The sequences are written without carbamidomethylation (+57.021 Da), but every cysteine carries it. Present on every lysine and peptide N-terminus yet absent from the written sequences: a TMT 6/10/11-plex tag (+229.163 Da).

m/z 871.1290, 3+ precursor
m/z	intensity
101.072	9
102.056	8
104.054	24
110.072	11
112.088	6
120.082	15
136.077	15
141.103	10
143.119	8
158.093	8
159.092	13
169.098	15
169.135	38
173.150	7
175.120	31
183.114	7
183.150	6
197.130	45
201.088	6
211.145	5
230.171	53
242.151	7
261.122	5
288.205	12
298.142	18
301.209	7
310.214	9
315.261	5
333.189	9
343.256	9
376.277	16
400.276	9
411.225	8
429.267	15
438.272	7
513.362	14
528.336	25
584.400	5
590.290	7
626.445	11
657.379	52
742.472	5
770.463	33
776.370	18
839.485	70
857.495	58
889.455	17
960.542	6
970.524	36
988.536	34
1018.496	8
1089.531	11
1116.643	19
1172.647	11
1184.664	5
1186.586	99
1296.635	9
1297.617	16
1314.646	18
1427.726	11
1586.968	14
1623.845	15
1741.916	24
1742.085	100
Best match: AGAVELSMPVIQPAELWQETGR (prob. 99%)
Modified residues: only the fixed ones
Mass error: -1.0 ppm
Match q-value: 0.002
Measured neutral mass: 2610.365 Da
Stretches of unproven order: G2-A3, P9-V10, Q18-E19, T20-G21
Peak identities: 1186.586 [y10]; 839.485 [b7-H2O]; 857.495 [b7]; 230.171 [intact tag]; 657.379 [b5]; 197.130 [internal PV]; 169.135 [internal PV-CO]; 970.524 [b8-H2O]; 988.536 [b8]; 770.463 [b6]; 175.120 [y1]; 528.336 [b4]; 104.054 [imm(M)]; 1314.646 [y11]; 776.370 [y6]; 298.142 [internal PAE]; 889.455 [y7]; 1297.617 [y11-NH3]; 429.267 [b3]; 169.098 [internal PA]; 1623.845 [y14]; 159.092 [imm(W)]; 1427.726 [y12]; 1089.531 [y9]; 141.103 [internal PA-CO]; 333.189 [y3]; 101.072 [imm(Q)]; 310.214 [internal PVI]; 1296.635 [y11-H2O]; 158.093 [y1-NH3]; 102.056 [imm(E)]; 1018.496 [y8]; 411.225 [internal PAEL]; 301.209 [b1]; 438.272 [internal PVIQ]; 242.151 [internal IQ]; 590.290 [y5]; 112.088 [imm(R-NH3)]; 960.542 [a8]; 201.088 [internal AE]; 742.472 [a6]; 1184.664 [b10]

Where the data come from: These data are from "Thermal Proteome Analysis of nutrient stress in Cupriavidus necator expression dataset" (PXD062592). Sample origin: Cupriavidus necator H16. The sample: strain: H16; material: cells. The enzyme used for digestion was trypsin. Spectrometer: Q Exactive. Multiply charged fragments may be listed at their singly charged m/z, since the data were charge-deconvoluted.